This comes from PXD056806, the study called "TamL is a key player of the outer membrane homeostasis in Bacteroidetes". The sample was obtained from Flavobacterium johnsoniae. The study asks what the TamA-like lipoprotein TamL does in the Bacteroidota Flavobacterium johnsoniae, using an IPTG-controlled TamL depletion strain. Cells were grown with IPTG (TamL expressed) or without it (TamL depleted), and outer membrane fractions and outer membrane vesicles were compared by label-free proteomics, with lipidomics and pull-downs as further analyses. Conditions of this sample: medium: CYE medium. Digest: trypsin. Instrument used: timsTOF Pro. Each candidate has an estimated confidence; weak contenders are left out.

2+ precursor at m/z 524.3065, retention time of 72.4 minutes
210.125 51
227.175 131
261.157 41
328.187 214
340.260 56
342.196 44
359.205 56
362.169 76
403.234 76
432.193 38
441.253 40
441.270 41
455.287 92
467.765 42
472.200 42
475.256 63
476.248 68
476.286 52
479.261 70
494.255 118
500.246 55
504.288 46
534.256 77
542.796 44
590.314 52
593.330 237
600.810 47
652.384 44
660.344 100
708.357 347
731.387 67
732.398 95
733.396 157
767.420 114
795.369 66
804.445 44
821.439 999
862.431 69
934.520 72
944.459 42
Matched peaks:
  494.255 y4
  593.330 y5
  708.357 y6
  821.439 y7
  934.520 y8
  467.765 y8²⁺
  227.175 b2
  340.260 b3
  455.287 b4
  476.248 y4-H2O
  328.187 internal-IDV
  362.169 internal-DVF
  441.270 internal-IIDV
  475.256 internal-IDVF
Proposed sequence: IIIDVFKEA, 0.99
Elemental formula: C50H82N10O14 | Calculated mass: 1046.6012 Da | Mass error: -2.6 ppm | Bond coverage: 5 of 8 | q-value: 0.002 | Precursor neutral mass: 1046.598 Da | Cleavage: one end was not made by the enzyme